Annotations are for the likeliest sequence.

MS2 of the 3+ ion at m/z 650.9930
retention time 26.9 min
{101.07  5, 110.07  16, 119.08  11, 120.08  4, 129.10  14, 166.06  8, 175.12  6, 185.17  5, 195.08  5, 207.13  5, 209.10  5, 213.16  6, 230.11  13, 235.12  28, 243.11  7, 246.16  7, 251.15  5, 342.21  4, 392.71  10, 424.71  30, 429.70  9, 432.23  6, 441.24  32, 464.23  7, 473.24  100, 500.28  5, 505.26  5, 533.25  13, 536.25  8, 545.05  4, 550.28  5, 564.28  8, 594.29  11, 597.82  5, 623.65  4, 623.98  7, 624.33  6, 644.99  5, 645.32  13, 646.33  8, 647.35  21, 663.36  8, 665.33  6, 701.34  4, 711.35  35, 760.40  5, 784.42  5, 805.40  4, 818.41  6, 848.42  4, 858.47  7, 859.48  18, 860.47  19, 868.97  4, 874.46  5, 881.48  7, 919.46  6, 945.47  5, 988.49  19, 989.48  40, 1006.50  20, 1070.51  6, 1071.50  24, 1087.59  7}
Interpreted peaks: 175.12 is y1+ +R | 564.28 is y4+ +ELM[Oxidation] | 711.35 is y5+ +F | 848.42 is y6+ +H | 424.71 is y6++ | 945.47 is y7+ +P | 473.24 is y7++ | 701.34 is y11++ | 805.40 is y13++ +AH | 243.11 is b2+ +QN | 550.28 is b5+ +VAH | 663.36 is b6+ +L | 1006.50 is b9+ +LDD | 647.35 is y5-CH4SO+ | 392.71 is y6-CH4SO++ | 441.24 is y7-CH4SO++ | 464.23 is y7-H2O++ | 533.25 is b5-NH3+ | 646.33 is b6-NH3+ | 874.46 is b8-NH3+ | 988.49 is b9-H2O+ | 989.48 is b9-NH3+ | 101.07 is a1+ | 644.99 is parent-H2O+++ | 645.32 is parent-NH3+++ | 207.13 is internal PH-CO | 209.10 is internal AH | 235.12 is internal PH | 251.15 is internal HL | 342.21 is internal LLD | 110.07 is Imm-H | 120.08 is Imm-F
Sequence: QNVAHLLDDPHFELM[Oxidation]R
Reliability: very high
Chemical formula: C85H131N25O26S | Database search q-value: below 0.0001 | Protein: UDP-glucuronate decarboxylase (C3Y92_03565, A0A4P6HMN3) | Residues: 43-58 | Neutral mass: 1949.957 Da

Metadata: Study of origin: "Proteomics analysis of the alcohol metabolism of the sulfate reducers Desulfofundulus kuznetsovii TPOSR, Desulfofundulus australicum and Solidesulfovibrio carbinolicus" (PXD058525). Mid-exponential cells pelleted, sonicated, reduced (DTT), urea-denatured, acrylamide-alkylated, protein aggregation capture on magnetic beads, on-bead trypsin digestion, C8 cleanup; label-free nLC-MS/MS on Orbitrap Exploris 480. The sample: material: cells; genotype: wild type; treatment: electron donor: ethanol; dose: 20 mM; medium: sulfate basal medium with cobalt and vitamin B12; time: mid-exponential phase. Proteolysis: trypsin. Peptides were fragmented with HCD and the spectra were recorded on Orbitrap Exploris 480.